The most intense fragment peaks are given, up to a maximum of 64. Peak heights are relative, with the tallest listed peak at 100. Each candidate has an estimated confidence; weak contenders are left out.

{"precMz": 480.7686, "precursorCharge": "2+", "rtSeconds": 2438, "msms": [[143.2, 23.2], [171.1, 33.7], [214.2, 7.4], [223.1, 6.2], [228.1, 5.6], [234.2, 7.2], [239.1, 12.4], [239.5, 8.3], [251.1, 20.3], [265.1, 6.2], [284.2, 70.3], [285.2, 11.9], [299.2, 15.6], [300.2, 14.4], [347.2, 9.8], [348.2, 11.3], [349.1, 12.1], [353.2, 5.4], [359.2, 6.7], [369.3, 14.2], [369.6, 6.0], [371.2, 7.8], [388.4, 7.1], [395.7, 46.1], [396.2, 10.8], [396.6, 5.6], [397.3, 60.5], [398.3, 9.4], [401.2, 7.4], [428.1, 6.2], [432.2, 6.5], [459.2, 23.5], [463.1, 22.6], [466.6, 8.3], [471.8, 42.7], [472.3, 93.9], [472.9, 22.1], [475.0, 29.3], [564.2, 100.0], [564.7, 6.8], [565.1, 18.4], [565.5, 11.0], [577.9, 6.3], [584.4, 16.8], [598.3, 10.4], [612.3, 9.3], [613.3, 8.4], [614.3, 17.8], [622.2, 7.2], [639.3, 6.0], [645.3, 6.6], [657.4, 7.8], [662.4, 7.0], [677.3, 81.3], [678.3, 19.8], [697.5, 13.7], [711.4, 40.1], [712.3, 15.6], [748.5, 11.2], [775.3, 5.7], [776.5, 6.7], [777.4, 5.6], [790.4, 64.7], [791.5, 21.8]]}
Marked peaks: 234.2 y2 | 348.2 y3 | 239.1 y4²⁺ | 564.2 y5 | 677.3 y6 | 790.4 y7 | 395.7 y7²⁺ | 171.1 b2 | 284.2 b3 | 397.3 b4 | 459.2 y4-H2O | 143.2 a2 | 369.3 a4 | 471.8 parent-H2O²⁺ | 398.3 b4 M+1 | 678.3 y6 M+1 | 791.5 y7 M+1
Likeliest peptide: GILISENSK
Assignment confidence: almost certain
Elemental formula: C41H73N11O15
Mass error: -6.4 ppm
Explained intensity: 52%
Bond coverage: 6 of 8
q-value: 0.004
Source protein: Sugar phosphate transporter domain-containing protein (AB1Y20_014514, A0AB34ICJ2)
Organism: Prymnesium parvum
Observed mass: 959.523 Da

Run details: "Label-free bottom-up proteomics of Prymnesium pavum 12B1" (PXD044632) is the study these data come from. Taxonomy: Prymnesium parvum. Conditions of this sample: strain: 12B1; material: lyophilized cell pellet; extract: tryptic peptides (urea/SDS lysate). The peptides come from proteins digested with trypsin. The instrument in this experiment was Orbitrap Fusion; ions were fragmented by CID. Fragment tolerance: 0.5 m/z.